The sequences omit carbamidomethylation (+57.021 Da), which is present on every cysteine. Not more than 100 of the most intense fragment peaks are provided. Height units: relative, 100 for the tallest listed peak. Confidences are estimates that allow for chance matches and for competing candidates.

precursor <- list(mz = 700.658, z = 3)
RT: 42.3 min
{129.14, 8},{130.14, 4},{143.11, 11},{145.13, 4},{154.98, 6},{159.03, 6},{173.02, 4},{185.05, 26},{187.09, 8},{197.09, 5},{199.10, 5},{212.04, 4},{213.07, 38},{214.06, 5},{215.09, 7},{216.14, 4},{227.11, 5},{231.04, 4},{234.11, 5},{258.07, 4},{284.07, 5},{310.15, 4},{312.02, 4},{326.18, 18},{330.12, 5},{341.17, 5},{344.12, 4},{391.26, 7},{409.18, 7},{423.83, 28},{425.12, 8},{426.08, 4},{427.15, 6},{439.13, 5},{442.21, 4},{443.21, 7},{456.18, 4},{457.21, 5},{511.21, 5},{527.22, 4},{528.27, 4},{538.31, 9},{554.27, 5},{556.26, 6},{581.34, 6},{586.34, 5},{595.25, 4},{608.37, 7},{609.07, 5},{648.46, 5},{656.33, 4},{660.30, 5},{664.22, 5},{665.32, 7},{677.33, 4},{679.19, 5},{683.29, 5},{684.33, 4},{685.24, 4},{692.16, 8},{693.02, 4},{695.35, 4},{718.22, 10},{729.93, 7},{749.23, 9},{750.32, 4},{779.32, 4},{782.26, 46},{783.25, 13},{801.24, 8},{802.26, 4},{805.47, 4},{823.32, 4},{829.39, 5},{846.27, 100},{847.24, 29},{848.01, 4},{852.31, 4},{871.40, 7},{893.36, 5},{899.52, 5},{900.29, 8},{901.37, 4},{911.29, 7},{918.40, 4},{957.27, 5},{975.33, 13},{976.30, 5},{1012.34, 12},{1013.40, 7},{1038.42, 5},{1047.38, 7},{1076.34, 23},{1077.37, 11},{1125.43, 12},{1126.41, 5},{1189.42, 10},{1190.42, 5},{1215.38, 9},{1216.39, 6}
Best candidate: ATEGPSVENPAFVHDEGESK
Posterior probability: 0.90
Formula: C89H134N24O35 | Intensity explained: 10% | Bond coverage: 11 of 19 | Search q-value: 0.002
Assignments: 234.11 -> y(2)+, 664.22 -> y(6)+, 801.24 -> y(7)+, 900.29 -> y(8)+, 1047.38 -> y(9)+, 1215.38 -> y(11)+, 665.32 -> y(12)++, 779.32 -> y(14)++, 871.40 -> y(16)++, 173.02 -> b(2)+, 456.18 -> b(5)+, 284.07 -> b(3)-H2O+, 802.26 -> y(7)+ 13C, 901.37 -> y(8)+ 13C, 1216.39 -> y(11)+ 13C

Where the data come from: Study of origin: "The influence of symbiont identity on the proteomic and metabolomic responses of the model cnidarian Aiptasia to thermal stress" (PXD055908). In terms of species, the sample is from Exaiptasia diaphana. The sample: material: host tissue fraction (symbionts removed). Peptides were produced with trypsin as the protease. The instrument was Orbitrap Fusion Lumos, and the fragmentation method was HCD. Fragments were measured at unit resolution, so match them within 0.5 m/z.